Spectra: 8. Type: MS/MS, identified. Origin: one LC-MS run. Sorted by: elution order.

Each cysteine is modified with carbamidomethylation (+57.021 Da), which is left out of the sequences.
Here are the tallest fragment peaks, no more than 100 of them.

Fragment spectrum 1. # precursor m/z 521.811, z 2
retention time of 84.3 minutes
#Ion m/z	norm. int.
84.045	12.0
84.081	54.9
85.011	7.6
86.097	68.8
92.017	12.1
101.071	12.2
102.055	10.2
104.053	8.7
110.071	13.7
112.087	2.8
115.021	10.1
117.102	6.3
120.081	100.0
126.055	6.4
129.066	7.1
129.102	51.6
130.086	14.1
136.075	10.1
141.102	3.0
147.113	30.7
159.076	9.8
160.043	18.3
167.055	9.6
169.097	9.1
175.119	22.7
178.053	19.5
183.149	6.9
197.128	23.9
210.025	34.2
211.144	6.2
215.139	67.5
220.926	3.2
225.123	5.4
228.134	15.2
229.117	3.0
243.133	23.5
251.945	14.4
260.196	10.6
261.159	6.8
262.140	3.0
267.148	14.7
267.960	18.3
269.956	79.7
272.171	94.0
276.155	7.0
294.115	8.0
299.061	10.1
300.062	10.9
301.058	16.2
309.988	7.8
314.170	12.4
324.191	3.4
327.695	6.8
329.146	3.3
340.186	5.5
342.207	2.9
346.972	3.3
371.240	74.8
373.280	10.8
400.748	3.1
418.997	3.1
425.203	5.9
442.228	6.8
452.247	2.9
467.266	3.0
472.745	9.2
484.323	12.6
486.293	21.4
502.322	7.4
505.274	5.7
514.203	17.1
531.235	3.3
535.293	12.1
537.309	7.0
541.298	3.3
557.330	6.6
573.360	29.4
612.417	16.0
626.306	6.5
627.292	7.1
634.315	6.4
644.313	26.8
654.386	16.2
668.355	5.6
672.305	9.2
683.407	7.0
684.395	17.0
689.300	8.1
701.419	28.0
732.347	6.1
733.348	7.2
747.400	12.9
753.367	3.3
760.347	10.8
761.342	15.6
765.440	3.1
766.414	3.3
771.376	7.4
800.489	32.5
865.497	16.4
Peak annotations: [(147.113, "y1"), (260.196, "y2"), (373.280, "y3"), (502.322, "y4"), (573.360, "y5"), (701.419, "y6"), (800.489, "y7"), (400.748, "y7^2"), (243.133, "b2"), (342.207, "b3"), (541.298, "b5"), (129.102, "y1-H2O"), (130.086, "y1-NH3"), (683.407, "y6-H2O"), (684.395, "y6-NH3"), (225.123, "b2-H2O"), (324.191, "b3-H2O"), (452.247, "b4-H2O"), (102.055, "a1"), (215.139, "a2"), (314.170, "internal AEL"), (329.146, "internal QAE"), (442.228, "internal QAEL"), (84.045, "imm E-H2O"), (84.081, "imm K-NH3"), (86.097, "imm L/I"), (101.071, "imm Q")]
Peptide: EIVQAELIK
Reliability: 99%
Other contenders: none

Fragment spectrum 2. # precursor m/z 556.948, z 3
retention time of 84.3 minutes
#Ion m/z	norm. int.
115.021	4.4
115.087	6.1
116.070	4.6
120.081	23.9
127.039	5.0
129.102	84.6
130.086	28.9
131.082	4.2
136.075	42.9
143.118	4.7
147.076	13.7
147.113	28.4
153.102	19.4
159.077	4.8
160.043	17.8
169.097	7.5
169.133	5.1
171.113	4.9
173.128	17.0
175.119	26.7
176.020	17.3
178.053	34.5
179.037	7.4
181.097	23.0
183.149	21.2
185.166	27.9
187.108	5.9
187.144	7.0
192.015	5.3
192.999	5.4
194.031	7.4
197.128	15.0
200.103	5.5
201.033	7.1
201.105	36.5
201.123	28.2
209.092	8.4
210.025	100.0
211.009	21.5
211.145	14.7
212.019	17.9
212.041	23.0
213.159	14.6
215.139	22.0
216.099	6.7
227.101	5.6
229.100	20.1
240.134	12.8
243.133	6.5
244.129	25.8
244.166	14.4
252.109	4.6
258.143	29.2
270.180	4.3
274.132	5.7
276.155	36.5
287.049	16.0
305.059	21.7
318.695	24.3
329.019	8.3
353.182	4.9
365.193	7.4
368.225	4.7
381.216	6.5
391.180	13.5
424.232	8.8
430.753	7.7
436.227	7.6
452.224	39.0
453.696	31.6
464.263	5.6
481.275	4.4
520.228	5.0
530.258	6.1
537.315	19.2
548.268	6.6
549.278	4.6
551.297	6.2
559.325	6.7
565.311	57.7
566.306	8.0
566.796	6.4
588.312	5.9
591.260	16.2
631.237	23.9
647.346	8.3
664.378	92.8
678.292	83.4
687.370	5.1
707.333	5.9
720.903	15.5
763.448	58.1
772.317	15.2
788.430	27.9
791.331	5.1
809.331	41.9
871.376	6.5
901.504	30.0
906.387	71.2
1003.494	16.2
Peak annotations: [(147.113, "y1"), (276.155, "y2"), (391.180, "y3"), (520.228, "y4"), (591.260, "y5"), (678.292, "y6"), (809.331, "y7"), (906.387, "y8"), (453.696, "y8^2"), (201.123, "b2"), (452.224, "b4"), (565.311, "b5"), (664.378, "b6"), (763.448, "b7"), (430.753, "b8^2"), (129.102, "y1-H2O"), (130.086, "y1-NH3"), (258.143, "y2-H2O"), (791.331, "y7-H2O"), (647.346, "b6-NH3"), (566.306, "b11-H2O^2"), (566.796, "b11-NH3^2"), (173.128, "a2"), (424.232, "a4"), (537.315, "a5"), (365.193, "internal INH"), (464.263, "internal NHIV"), (631.237, "internal PMSAED")]
Peptide: SINHIVVPMSAEDEK
Reliability: 99%
Other contenders: none

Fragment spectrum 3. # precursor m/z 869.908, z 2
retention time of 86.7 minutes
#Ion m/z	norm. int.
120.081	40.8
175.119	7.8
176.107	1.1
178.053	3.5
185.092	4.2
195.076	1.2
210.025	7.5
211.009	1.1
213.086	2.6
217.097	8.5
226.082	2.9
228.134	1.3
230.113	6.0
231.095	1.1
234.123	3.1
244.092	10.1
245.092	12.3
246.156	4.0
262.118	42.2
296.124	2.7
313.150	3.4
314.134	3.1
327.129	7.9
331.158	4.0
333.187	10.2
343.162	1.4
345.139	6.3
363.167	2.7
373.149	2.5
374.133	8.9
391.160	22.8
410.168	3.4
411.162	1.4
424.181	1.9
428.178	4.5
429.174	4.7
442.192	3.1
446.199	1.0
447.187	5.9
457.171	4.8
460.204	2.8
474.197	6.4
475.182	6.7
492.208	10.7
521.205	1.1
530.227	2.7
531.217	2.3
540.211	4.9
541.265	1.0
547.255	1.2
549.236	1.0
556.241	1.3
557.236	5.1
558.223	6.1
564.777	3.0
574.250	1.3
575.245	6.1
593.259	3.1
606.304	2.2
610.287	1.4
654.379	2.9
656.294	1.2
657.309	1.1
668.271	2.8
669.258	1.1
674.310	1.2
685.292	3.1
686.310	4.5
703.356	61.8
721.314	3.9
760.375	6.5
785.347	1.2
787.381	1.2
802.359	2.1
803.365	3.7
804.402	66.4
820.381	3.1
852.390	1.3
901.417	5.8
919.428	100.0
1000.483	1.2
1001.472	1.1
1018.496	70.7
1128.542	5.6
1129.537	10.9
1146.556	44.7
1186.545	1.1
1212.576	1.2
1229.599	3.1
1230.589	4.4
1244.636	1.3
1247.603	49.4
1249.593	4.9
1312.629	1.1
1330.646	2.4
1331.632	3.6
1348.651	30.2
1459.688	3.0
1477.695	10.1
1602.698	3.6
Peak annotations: [(175.119, "y1"), (246.156, "y2"), (333.187, "y3"), (606.304, "y5"), (703.356, "y6"), (804.402, "y7"), (919.428, "y8"), (1018.496, "y9"), (1146.556, "y10"), (1247.603, "y11"), (1348.651, "y12"), (1477.695, "y13"), (262.118, "b2"), (391.160, "b3"), (492.208, "b4"), (593.259, "b5"), (721.314, "b6"), (820.381, "b7"), (787.381, "y7-NH3"), (901.417, "y8-H2O"), (1000.483, "y9-H2O"), (1001.472, "y9-NH3"), (1128.542, "y10-H2O"), (1129.537, "y10-NH3"), (564.777, "y10-H2O^2"), (1229.599, "y11-H2O"), (1330.646, "y12-H2O"), (1331.632, "y12-NH3"), (1459.688, "y13-H2O"), (245.092, "b2-NH3"), (373.149, "b3-H2O"), (374.133, "b3-NH3"), (474.197, "b4-H2O"), (475.182, "b4-NH3"), (575.245, "b5-H2O"), (234.123, "a2"), (363.167, "a3"), (213.086, "internal ET-H2O"), (226.082, "internal NE-H2O"), (228.134, "internal QV"), (230.113, "internal TQ"), (231.095, "internal ET"), (244.092, "internal NE"), (296.124, "internal DTP-H2O"), (313.150, "internal TTQ-H2O"), (314.134, "internal DTP"), (327.129, "internal NET-H2O"), (331.158, "internal TTQ"), (343.162, "internal QVD"), (345.139, "internal NET"), (460.204, "internal ETTQ"), (120.081, "imm F")]
Peptide: FNETTQVDTPLCSAR
Reliability: 99%
Other contenders: none

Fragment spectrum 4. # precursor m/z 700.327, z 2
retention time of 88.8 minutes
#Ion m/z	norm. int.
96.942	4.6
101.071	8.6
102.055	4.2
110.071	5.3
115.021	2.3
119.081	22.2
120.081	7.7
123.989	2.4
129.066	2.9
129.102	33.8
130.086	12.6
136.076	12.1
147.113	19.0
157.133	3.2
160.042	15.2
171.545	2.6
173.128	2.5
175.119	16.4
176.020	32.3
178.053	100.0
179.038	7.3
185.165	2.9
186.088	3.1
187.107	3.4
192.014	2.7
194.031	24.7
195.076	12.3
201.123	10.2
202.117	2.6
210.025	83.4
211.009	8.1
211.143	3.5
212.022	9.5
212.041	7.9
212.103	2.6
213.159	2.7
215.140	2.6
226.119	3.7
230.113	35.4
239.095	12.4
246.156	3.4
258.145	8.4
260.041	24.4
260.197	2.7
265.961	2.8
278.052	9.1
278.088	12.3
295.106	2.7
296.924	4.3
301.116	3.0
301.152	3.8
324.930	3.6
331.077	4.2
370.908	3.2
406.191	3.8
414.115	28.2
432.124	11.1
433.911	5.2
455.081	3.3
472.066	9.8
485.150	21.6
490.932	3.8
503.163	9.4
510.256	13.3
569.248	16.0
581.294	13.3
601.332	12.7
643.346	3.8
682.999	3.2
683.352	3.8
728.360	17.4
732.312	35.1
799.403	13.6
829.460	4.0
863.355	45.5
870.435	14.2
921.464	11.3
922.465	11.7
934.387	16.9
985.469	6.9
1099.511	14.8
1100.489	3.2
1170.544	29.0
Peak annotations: [(147.113, "y1"), (510.256, "y4"), (581.294, "y5"), (728.360, "y6"), (799.403, "y7"), (870.435, "y8"), (985.469, "y9"), (1099.511, "y10"), (1170.544, "y11"), (230.113, "b2"), (301.152, "b3"), (129.102, "y1-H2O"), (130.086, "y1-NH3"), (258.145, "y2-H2O"), (212.103, "b2-H2O"), (202.117, "a2"), (301.116, "internal AND"), (101.071, "imm Q"), (102.055, "imm E"), (120.081, "imm F")]
Peptide: TQANDAAFASFEK
Reliability: 99%
Other contenders: none

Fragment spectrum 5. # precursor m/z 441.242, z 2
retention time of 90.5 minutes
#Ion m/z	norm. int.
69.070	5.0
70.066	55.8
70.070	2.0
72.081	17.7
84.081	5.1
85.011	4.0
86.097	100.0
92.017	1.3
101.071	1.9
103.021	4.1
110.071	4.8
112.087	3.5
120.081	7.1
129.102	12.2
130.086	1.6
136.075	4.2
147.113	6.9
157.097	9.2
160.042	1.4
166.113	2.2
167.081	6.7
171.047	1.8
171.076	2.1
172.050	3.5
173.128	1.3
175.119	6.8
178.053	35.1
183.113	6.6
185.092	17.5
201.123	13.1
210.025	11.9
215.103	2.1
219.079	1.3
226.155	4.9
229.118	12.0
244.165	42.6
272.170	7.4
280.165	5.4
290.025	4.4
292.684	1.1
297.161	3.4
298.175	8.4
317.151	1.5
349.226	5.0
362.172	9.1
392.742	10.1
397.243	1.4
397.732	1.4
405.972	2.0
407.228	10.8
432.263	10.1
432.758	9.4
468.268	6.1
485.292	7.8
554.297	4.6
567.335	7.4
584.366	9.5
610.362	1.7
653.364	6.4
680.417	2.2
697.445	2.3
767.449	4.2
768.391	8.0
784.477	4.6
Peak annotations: [(147.113, "y1"), (244.165, "y2"), (407.228, "y3"), (554.297, "y4"), (653.364, "y5"), (768.391, "y6"), (229.118, "b2"), (129.102, "y1-H2O"), (130.086, "y1-NH3"), (226.155, "y2-H2O"), (201.123, "a2"), (215.103, "internal DV"), (362.172, "internal DVF"), (70.066, "imm P"), (72.081, "imm V"), (84.081, "imm K-NH3"), (86.097, "imm L/I"), (120.081, "imm F"), (136.075, "imm Y")]
Peptide: IDVFYPK
Reliability: 99%
Other contenders: none

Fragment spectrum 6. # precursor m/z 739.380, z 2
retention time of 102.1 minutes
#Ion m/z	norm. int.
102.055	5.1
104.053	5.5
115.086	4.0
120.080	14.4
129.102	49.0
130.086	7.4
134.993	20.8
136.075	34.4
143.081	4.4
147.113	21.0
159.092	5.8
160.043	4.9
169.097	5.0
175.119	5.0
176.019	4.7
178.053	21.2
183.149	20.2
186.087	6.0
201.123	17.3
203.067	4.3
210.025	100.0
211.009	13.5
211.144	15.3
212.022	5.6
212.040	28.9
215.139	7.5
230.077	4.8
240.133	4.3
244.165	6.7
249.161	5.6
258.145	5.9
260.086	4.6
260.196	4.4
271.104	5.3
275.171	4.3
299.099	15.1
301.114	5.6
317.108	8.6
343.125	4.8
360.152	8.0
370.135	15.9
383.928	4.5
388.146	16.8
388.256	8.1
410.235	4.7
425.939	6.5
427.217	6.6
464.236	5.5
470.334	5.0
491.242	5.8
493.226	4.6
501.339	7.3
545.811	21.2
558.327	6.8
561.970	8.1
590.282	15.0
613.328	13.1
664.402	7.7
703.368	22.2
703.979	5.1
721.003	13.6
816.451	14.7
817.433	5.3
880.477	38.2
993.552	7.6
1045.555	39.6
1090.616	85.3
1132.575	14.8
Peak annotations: [(147.113, "y1"), (275.171, "y2"), (388.256, "y3"), (501.339, "y4"), (664.402, "y5"), (880.477, "y7"), (993.552, "y8"), (1090.616, "y9"), (545.811, "y9^2"), (203.067, "b2"), (260.086, "b3"), (317.108, "b4"), (388.146, "b5"), (129.102, "y1-H2O"), (130.086, "y1-NH3"), (258.145, "y2-NH3"), (299.099, "b4-H2O"), (370.135, "b5-H2O"), (360.152, "a5"), (186.087, "internal GGA"), (230.077, "internal DGG"), (301.114, "internal DGGA"), (427.217, "internal PISE"), (493.226, "internal ISEY"), (590.282, "internal PISEY"), (703.368, "internal PISEYI"), (102.055, "imm E"), (136.075, "imm Y")]
Peptide: SDGGAPISEYIIQK
Reliability: 99%
Other contenders: none

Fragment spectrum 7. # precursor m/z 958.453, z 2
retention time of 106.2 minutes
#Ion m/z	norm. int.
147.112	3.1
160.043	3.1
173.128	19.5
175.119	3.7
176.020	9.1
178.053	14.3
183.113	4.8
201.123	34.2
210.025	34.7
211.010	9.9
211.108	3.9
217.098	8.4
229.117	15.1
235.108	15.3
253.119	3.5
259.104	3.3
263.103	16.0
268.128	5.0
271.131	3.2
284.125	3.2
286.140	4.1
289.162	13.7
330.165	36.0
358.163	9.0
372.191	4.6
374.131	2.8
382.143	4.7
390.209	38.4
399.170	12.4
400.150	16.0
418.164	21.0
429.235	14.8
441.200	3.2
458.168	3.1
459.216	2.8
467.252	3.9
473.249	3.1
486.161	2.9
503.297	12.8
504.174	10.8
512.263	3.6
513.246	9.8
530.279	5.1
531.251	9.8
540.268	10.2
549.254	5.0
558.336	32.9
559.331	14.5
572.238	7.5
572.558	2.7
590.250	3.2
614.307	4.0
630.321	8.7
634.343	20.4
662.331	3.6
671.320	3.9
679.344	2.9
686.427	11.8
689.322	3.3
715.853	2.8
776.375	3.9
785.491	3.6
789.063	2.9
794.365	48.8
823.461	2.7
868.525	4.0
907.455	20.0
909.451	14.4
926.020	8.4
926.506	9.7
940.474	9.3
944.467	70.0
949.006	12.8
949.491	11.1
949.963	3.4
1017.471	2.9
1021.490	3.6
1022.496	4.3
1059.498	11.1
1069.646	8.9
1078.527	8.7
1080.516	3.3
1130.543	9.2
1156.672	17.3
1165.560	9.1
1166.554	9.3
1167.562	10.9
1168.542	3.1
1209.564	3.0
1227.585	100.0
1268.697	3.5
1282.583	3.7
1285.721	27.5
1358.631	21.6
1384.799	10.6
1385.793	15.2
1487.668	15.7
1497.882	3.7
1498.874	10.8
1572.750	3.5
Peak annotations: [(147.112, "y1"), (549.254, "y5"), (662.331, "y6"), (776.375, "y7"), (944.467, "y9"), (1059.498, "y10"), (1130.543, "y11"), (1227.585, "y12"), (614.307, "y12^2"), (1358.631, "y13"), (1487.668, "y14"), (201.123, "b2"), (330.165, "b3"), (429.235, "b4"), (689.322, "b6"), (531.251, "y5-H2O"), (1209.564, "y12-H2O"), (183.113, "b2-H2O"), (540.268, "b5-H2O"), (671.320, "b6-H2O"), (173.128, "a2"), (284.125, "internal PAD"), (358.163, "internal EVE")]
Peptide: TVEVEMPADPANLDSEAK
Reliability: 99%
Other contenders: none

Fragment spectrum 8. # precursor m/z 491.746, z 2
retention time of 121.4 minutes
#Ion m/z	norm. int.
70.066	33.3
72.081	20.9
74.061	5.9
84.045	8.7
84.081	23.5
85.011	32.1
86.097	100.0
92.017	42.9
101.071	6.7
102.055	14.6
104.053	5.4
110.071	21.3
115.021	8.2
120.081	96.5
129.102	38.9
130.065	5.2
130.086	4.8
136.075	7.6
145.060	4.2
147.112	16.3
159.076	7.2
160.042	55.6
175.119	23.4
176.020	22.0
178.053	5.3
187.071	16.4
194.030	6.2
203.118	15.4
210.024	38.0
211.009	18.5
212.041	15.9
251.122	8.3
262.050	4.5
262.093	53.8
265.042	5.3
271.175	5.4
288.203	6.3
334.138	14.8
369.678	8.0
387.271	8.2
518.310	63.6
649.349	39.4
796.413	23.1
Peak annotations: [(175.119, "y1"), (288.203, "y2"), (387.271, "y3"), (518.310, "y4"), (649.349, "y5"), (796.413, "y6"), (187.071, "b2"), (334.138, "b3"), (271.175, "y2-NH3"), (159.076, "a2"), (72.081, "imm V"), (86.097, "imm L/I"), (104.053, "imm M"), (120.081, "imm F")]
Peptide: ADFMMVLR
Reliability: 99%
Other contenders: none

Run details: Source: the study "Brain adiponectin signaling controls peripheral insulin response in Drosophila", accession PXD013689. The sample was obtained from Drosophila melanogaster. Co-immunoprecipitation mass spectrometry was used to find endogenous interactors of the Drosophila adiponectin receptor (AdipoR). Myc-tagged AdipoR was pulled down with anti-Myc beads from larvae that express it ubiquitously. Wild-type larvae and larvae expressing an unrelated Myc-tagged seven-pass membrane protein (Smo-myc) served as negative controls, and co-expression with human adiponectin served as a positive control, each in triplicate. Experimental condition: material: whole larvae lysate; extract: anti-Myc immunoprecipitation. The digest was prepared with trypsin. Acquisition instrument: Q Exactive.